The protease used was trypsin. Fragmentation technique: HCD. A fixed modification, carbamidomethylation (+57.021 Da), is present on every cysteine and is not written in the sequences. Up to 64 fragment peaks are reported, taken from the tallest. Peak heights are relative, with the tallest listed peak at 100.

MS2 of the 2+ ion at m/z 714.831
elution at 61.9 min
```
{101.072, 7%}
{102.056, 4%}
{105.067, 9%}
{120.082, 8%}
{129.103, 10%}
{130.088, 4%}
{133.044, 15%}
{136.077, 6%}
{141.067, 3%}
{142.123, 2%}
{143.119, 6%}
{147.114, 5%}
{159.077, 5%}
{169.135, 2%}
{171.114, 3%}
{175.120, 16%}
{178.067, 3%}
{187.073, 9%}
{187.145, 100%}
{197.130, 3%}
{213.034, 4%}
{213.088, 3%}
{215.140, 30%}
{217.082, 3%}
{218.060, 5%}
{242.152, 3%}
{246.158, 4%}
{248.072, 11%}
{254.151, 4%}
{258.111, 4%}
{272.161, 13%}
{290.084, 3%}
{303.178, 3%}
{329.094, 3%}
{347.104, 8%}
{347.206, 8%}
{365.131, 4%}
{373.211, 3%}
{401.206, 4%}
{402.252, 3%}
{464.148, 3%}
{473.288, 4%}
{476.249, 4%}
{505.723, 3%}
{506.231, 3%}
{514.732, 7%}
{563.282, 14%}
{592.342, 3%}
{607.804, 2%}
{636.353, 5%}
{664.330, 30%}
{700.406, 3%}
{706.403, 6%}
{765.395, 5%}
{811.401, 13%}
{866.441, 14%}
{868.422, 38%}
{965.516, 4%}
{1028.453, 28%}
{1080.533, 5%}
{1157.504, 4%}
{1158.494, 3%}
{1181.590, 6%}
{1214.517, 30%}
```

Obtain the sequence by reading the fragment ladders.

The precursor appears at m/z 714.831 with charge 2+; its neutral mass is 1427.647 Da.

y fragments, read from the C-terminus, starting with one water and one proton (19.018):
y1 175.120: +156.102 = R
y2 246.158: +71.038 = A
y3 347.206: +101.048 = T
y4 476.249: +129.043 = perhaps E
y5 563.282: +87.033 = S
y6 664.330: +101.048 = T
y7 811.401: +147.071 = F
y8 868.422: +57.021 = G
y9 1028.453: +160.031 = C(+57.02)
y10 1157.504: +129.051 = E
y11 1214.517: +57.013 = G
The gap from the last y ion to the whole peptide (MH+) is 214.14, which corresponds to a gap, perhaps L/I + T

Stepping through the b ions from the N-terminus, beginning from a proton (1.007):
b2 215.140: +214.133 = a gap, perhaps L/I + T
b3 272.161: +57.021 = G
b4 401.206: +129.045 = E

Together the steps give [214.133]GECGFTS[129.043]TAR, with each open stretch written as its mass.

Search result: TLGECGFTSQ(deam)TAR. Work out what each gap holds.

214.133: TL, 214.132 by calculation
129.043: Q(deam), 129.043 by calculation
Whole peptide: calculated 1427.635 Da, measured 1427.647.

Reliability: 99%
Matched peaks:
a2	187.145
y8	868.422
b2	215.140
y11	1214.517
y6	664.330
y9	1028.453
y1	175.120
immonium C(cam)	133.044
y5	563.282
b3	272.161
y7	811.401
internal GE	187.073
y3	347.206
immonium F	120.082
internal GEC	347.104
y9++	514.732
internal LG-CO	143.119
internal GE-CO	159.077
internal CG	218.060
b4	401.206
y4	476.249
internal CGF	365.131
y10	1157.504
b3-H2O	254.151
y2	246.158
immonium E	102.056
internal GEC-H2O	329.094
y9-H2O++	505.723
internal LG	171.114
a4	373.211
internal SQ(deam)	217.082
b2-H2O	197.130
internal EC	290.084